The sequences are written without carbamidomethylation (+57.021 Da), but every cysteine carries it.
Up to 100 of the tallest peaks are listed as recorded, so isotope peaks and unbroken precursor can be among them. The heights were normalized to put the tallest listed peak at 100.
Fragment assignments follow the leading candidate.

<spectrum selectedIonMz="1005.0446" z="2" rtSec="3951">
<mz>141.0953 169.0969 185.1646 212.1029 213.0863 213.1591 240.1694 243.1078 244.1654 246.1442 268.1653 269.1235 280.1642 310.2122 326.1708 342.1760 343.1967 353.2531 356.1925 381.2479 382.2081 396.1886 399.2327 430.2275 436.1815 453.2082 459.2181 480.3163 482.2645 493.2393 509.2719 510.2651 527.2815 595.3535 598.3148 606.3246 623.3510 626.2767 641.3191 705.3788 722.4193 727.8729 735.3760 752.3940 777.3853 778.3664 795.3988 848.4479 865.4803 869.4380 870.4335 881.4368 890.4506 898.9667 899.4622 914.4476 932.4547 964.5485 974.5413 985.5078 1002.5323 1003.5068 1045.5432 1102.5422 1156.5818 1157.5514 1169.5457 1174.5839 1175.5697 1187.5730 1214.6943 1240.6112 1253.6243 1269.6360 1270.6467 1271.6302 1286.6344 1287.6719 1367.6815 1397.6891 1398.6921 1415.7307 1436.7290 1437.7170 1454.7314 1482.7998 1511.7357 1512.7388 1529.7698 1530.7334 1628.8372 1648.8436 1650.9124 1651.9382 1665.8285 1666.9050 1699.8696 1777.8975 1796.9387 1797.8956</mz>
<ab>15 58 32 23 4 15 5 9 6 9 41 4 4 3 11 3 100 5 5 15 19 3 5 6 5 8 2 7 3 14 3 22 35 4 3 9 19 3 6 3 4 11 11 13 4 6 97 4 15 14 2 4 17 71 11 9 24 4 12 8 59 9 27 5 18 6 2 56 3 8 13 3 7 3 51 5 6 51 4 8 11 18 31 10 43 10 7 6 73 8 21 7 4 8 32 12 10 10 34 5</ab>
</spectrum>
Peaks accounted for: 246.1442 is y2, 343.1967 is y3, 430.2275 is y4, 527.2815 is y5, 641.3191 is y6, 795.3988 is y8, 932.4547 is y9, 1045.5432 is y10, 1174.5839 is y11, 1287.6719 is y12, 1415.7307 is y13, 1529.7698 is y14, 1628.8372 is y15, 1699.8696 is y16, 1796.9387 is y17, 898.9667 is y17++, 213.1591 is b2, 310.2122 is b3, 381.2479 is b4, 480.3163 is b5, 722.4193 is b7, 964.5485 is b9, 1214.6943 is b11, 1482.7998 is b14, 1666.9050 is b16, 326.1708 is y3-NH3, 509.2719 is y5-H2O, 777.3853 is y8-H2O, 778.3664 is y8-NH3, 914.4476 is y9-H2O, 1156.5818 is y11-H2O, 1157.5514 is y11-NH3, 1270.6467 is y12-NH3, 1398.6921 is y13-NH3, 890.4506 is y17-NH3++, 185.1646 is a2, 353.2531 is a4, 169.0969 is int PA, 212.1029 is int NP, 243.1078 is int NQ, 268.1653 is int VPA, 269.1235 is int PGN, 342.1760 is int VNQ, 356.1925 is int NQI, 382.2081 is int PAVN, 396.1886 is int NPSP, 453.2082 is int PGNPS, 510.2651 is int PAVNQ, 623.3510 is int PAVNQI, 899.4622 is y17++ isotope
Proposed sequence: IVPAVNQIELHPGNPSPNL (confident, 99%)
Mods: none
Calculated monoisotopic mass: 2008.0742 Da
Precursor mass error: +0.2 ppm
Cleavages seen: 15 of 18
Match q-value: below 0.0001
Source protein: NADP-dependent oxidoreductase domain-containing protein (SMACR_01090, A0A8S8ZGU4)
Species: Sordaria macrospora
Residues whose order the peaks leave open: I1-V2, P12-G13, N18-L19

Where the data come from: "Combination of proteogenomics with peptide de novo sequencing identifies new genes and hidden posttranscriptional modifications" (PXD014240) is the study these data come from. The sample is from Sordaria macrospora. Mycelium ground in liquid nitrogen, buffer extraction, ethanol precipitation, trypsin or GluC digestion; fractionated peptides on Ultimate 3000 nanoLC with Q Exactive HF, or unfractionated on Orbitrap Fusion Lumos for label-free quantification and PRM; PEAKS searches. Recorded for this sample: strain: R19027 (wild type); genotype: wild type; genome: PRJNA391581; material: mycelium; time: 7 days; medium: BMM liquid medium; method: trypsin digestion, pH 8. Peptides were produced with trypsin as the protease.